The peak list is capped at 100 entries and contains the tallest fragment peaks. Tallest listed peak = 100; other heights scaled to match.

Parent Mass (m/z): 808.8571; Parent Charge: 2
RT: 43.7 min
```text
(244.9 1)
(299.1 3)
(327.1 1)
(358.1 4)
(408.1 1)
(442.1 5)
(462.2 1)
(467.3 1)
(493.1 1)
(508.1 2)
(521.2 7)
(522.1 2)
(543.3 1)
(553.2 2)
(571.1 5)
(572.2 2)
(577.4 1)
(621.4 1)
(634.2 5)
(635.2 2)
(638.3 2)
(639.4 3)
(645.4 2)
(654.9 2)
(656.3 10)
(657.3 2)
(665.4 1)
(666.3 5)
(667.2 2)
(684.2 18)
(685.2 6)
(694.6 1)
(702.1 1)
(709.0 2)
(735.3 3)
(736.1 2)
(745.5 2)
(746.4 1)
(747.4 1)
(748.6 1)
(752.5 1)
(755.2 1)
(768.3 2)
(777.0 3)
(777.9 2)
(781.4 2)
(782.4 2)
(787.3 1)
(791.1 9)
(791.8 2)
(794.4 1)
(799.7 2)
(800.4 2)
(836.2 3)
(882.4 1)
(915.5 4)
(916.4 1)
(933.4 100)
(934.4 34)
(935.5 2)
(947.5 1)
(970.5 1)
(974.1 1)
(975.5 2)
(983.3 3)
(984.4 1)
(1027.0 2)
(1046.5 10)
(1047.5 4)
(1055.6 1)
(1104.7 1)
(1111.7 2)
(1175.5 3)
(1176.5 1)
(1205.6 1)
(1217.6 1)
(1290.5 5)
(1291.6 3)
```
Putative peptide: YYDELPTTGDETGR (confident, 99%)
Mods: none | Formula: C69H101N17O28 | Theoretical neutral mass: 1615.7002 Da | Error: -0.3 ppm | Matched intensity: 71% | Backbone bonds with an ion: 7 of 13 | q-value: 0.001 | Observed mass: 1615.700 Da | Stretches of unproven order: G9-R14
Interpreted peaks:
634.2 y6
735.3 y7
836.2 y8
933.4 y9
1046.5 y10
1175.5 y11
1290.5 y12
442.1 b3
571.1 b4
684.2 b5
983.3 b8
915.5 y9-H2O
666.3 b5-H2O
299.1 a2
656.3 a5
572.2 b4 isotope
635.2 y6 isotope
667.2 b5-H2O isotope
685.2 b5 isotope
736.1 y7 isotope
934.4 y9 isotope
984.4 b8 isotope
1047.5 y10 isotope
1176.5 y11 isotope
1291.6 y12 isotope

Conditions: The enzyme used for digestion was trypsin. Recorded with CID fragmentation (instrument: LTQ Orbitrap Velos). Expect fragment mass errors of up to 0.5 m/z.